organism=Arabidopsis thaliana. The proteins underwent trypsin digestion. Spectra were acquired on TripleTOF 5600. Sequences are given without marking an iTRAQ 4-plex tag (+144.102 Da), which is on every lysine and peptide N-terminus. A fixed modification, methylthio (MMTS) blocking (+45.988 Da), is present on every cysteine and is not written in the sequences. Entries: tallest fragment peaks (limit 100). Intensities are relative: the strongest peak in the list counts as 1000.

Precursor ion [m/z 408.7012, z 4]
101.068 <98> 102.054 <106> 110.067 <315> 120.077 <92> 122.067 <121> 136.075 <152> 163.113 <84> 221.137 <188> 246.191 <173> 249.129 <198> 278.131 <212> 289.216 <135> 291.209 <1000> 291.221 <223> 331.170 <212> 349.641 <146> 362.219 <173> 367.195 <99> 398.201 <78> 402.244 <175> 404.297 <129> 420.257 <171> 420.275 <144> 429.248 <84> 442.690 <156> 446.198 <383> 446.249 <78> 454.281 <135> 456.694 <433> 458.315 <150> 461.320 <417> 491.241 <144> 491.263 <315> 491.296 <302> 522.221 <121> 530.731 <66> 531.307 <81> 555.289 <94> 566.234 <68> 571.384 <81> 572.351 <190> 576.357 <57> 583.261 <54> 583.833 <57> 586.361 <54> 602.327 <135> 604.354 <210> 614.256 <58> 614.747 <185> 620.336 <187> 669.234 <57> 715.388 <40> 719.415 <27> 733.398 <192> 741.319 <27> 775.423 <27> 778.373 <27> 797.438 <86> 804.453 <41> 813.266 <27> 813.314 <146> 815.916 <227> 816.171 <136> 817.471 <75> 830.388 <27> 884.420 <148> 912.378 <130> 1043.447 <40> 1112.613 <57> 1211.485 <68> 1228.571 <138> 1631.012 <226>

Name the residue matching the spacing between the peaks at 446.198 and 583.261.
Spacing 137.063 -> histidine (H), residue mass 137.059.

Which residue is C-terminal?
Lysine (K).

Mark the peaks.
456.69,b7(2+)
461.32,y3
446.20,b3
331.17,b2
572.35,y4-NH3
614.75,b10(2+)
349.64,b5(2+)
813.31,b6
912.38,b7
404.30,y2
522.22,b8(2+)
1211.49,b10-NH3
583.26,b4

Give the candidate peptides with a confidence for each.
ADDHDDVMQGIK (0.99)

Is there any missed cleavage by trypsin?
The peptide contains none.

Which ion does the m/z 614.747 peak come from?
Peak m/z 614.747 -> b10(2+): the first 10 residues (ADDHDDVMQG), charge 2+.

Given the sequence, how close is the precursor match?
-6.6 ppm, based on a calculated m/z of 408.7039.